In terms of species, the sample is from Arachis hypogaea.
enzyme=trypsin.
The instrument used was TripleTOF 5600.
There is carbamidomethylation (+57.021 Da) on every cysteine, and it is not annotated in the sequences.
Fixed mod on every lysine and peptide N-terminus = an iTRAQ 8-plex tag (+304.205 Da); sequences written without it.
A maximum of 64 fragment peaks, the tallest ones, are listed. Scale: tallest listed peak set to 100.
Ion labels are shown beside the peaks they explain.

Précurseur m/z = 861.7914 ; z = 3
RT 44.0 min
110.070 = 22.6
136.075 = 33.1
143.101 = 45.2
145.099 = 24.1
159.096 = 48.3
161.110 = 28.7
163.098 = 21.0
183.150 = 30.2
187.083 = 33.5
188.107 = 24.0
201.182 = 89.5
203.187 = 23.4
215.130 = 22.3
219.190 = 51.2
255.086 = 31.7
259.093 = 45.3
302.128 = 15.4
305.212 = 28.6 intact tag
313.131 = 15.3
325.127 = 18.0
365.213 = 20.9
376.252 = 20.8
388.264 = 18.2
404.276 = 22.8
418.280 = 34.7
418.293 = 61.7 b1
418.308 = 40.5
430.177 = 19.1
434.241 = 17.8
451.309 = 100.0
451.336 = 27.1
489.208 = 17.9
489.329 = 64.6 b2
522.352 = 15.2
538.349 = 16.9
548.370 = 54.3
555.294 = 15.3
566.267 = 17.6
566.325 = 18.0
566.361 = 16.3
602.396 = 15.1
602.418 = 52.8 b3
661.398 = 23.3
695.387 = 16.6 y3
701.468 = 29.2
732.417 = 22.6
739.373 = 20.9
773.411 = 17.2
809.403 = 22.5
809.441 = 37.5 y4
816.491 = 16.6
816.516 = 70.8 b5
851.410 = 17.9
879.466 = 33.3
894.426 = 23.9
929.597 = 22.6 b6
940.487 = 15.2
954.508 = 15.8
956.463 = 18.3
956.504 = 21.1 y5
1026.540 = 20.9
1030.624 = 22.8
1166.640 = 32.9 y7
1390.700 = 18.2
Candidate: LAIVDLTSGDQPLFNEDK (strong)
Modifications: only the fixed ones
Calculated monoisotopic mass: 2582.4053 Da
Precursor error: -20.5 ppm
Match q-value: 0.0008
Order not fixed by the main ion series: V4-D5, T7-Q11, P12-L13, E16-K18